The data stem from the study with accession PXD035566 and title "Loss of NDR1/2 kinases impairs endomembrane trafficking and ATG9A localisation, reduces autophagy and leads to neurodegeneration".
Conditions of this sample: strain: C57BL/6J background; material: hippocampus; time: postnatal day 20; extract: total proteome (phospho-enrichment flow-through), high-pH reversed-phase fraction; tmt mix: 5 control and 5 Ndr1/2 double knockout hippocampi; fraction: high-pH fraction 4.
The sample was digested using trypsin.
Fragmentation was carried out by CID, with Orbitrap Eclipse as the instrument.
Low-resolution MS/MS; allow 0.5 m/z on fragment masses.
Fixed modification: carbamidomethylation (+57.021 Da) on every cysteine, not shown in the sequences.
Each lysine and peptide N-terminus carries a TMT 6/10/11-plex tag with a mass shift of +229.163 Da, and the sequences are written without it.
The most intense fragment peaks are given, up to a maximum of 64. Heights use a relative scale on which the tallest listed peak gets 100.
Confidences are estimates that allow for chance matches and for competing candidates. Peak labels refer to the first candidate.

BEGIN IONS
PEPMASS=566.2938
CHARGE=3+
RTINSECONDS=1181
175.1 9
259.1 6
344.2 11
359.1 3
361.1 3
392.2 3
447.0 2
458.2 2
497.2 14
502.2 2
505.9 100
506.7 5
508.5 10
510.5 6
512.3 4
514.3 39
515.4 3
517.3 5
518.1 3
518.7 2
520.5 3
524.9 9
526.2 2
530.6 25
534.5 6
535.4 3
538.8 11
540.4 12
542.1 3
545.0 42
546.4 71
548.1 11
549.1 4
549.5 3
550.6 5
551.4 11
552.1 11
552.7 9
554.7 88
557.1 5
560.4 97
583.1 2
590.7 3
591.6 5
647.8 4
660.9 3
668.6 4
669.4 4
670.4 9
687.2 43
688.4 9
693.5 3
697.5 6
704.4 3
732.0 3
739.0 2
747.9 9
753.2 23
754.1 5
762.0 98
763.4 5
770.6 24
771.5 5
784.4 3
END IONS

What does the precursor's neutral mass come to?
1695.860 Da; that is (m/z − 1.00728) times 3.

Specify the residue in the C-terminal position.
R (arginine).

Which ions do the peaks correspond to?
y1: 175.1
y3: 361.1
y4: 517.3
y8²⁺: 505.9
b1: 359.1
b4: 687.2
b10²⁺: 697.5
b11²⁺: 762.0
b11³⁺: 508.5
b4²⁺ or y3-NH3: 344.2
precursor-H2O³⁺: 560.4
b4+i: 688.4

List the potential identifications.
ERGDINHERGER
Probability correct: 0.99

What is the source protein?
Sodium/potassium-transporting ATPase subunit beta-1 (Atp1b1, P14094), residues 135 to 146.

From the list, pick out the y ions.
y1, y3, y4 and y8.